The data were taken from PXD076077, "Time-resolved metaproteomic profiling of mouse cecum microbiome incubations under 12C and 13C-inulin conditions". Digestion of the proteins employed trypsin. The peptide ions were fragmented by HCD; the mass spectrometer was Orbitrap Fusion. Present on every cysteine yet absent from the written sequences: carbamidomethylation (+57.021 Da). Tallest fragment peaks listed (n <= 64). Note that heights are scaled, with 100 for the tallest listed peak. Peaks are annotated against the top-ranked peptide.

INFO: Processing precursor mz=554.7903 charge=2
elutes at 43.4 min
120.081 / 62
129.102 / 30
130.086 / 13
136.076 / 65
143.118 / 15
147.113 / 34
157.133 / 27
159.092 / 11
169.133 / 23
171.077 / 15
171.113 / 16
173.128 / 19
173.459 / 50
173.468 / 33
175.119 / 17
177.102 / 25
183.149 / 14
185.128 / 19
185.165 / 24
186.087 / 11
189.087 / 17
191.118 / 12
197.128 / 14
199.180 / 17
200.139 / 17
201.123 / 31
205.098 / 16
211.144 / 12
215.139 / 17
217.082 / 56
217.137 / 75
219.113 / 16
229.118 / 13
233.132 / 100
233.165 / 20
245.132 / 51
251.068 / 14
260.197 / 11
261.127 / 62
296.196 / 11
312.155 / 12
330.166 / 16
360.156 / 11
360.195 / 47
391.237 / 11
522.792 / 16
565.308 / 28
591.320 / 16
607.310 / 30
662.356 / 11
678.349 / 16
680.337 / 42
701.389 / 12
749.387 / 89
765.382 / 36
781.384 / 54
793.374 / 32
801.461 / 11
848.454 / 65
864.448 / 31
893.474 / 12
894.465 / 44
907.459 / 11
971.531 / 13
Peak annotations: 129.102 (y1-18); 130.086 (y1-17); 147.113 (y1); 197.128 (b2-64); 233.132 (a2); 260.197 (y2); 261.127 (b2); 296.196 (b3-64); 360.195 (b3); 391.237 (y3); 522.792 (parent-64^2); 591.320 (y5); 662.356 (y6); 749.387 (y7); 848.454 (y8)
Peptide call: M[+15.9949]LVSAAEMLK
Confidence in the match: 0.95
Not ruled out: none in contention
Modifications: oxidation on M1
Explained intensity: 30%
Measured neutral mass: 1107.566 Da
Probable co-eluting peptide: TDLTDYLNR (2+), giving 175.119 (y1); 217.082 (b2); 330.166 (b3); 565.308 (y4); 680.337 (y5); 781.384 (y6); 894.465 (y7)